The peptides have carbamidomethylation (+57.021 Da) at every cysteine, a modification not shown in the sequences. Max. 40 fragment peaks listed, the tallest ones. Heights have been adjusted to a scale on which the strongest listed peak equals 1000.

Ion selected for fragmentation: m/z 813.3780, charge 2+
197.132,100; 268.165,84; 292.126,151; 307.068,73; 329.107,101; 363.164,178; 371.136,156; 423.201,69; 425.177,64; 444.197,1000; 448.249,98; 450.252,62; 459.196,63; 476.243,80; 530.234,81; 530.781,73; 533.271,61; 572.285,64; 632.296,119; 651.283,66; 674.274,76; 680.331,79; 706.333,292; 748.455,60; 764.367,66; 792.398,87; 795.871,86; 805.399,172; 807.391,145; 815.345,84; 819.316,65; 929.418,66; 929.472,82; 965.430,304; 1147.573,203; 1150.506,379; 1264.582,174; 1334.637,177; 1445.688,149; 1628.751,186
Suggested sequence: YQALGQCVYVHCK (confident)
Chemical formula: C71H108N20O20S2
Precursor error: -4.7 ppm
Share of listed intensity explained: 54%
Backbone bonds with an ion: 8 of 12
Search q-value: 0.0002
Protein: Phosphatidylglycerophosphatase and protein-tyrosine phosphatase 1 (Ptpmt1, Q66GT5)
Taxon: Mus musculus
Measured neutral mass: 1624.741 Da
Stretches of unproven order: Y1-Q2, Y9-V10, H11-K13
Interpreted peaks: {"444.20": "y3", "1150.51": "y9", "965.43": "y7", "706.33": "y5", "363.16": "b3", "1334.64": "y11", "805.40": "y6", "292.13": "b2", "632.30": "y10^2+", "448.25": "a4", "476.24": "b4", "459.20": "internal-LGQC", "533.27": "b5"}

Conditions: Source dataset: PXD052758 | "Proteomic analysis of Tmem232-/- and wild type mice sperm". The sample was prepared from Mus musculus. Conditions of this sample: material: sperm from caudal epididymis; time: 8 weeks old; multiplexed genotypes: Tmem232 knockout and wild type. Cleaved with trypsin. Note that the instrument was timsTOF Pro. The peak lists were processed by MaxQuant, which moves fragments of known charge to their 1+ m/z.